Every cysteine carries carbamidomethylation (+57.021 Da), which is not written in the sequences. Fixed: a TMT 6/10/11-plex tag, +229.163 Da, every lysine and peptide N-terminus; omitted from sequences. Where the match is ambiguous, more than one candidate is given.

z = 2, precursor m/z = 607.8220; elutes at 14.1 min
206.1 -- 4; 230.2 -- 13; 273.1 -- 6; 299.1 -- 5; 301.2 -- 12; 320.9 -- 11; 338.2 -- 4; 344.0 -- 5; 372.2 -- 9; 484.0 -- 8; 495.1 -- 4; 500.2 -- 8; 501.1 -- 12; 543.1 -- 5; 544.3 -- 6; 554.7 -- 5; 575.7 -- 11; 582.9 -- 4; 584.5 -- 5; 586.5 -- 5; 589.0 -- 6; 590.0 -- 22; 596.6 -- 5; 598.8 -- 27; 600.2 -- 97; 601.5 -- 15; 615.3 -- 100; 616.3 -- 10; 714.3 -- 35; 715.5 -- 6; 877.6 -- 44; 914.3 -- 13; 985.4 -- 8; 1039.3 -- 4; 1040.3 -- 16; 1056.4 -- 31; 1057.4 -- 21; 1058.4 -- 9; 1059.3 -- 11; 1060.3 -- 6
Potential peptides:
- AAQDVYYR, high
PTMs: only the fixed ones | Theoretical neutral mass: 1213.6294 Da | Observed mass: 1213.629 Da | Cleavage: one end was not made by the enzyme | Order taken from the database: none
Peak labels:
206.1 -- 4 <?>; 230.2 -- 13 <?>; 273.1 -- 6 <a1+>; 299.1 -- 5 <?>; 301.2 -- 12 <b1+>; 320.9 -- 11 <?>; 338.2 -- 4 <y2+>; 344.0 -- 5 <a2+>; 372.2 -- 9 <b2+>; 484.0 -- 8 <y3-NH3+>; 495.1 -- 4 <?>; 500.2 -- 8 <b3+>; 501.1 -- 12 <y3+>; 543.1 -- 5 <?>; 544.3 -- 6 <?>; 554.7 -- 5 <?>; 575.7 -- 11 <?>; 582.9 -- 4 <?>; 584.5 -- 5 <?>; 586.5 -- 5 <?>; 589.0 -- 6 <?>; 590.0 -- 22 <?>; 596.6 -- 5 <?>; 598.8 -- 27 <prec-H2O++>; 600.2 -- 97 <y4+>; 601.5 -- 15 <?>; 615.3 -- 100 <b4+>; 616.3 -- 10 <b4+ 13C>; 714.3 -- 35 <b5+>; 715.5 -- 6 <b5+ 13C>; 877.6 -- 44 <?>; 914.3 -- 13 <y7+>; 985.4 -- 8 <?>; 1039.3 -- 4 <?>; 1040.3 -- 16 <b7+>; 1056.4 -- 31 <?>; 1057.4 -- 21 <?>; 1058.4 -- 9 <?>; 1059.3 -- 11 <?>; 1060.3 -- 6 <?>

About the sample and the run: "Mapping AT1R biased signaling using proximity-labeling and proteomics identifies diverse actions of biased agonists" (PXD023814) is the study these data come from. The sample derives from Homo sapiens. The sample: material: cells (streptavidin-enriched proximity-labeled proteins); genotype: doxycycline-inducible AT1R-APEX overexpression; extract: biotin-streptavidin enrichment; method: TMT multiplexed labeling, Orbitrap. The proteins underwent trypsin digestion. Note that fragmentation was by CID. Low-resolution MS/MS; allow 0.5 m/z on fragment masses.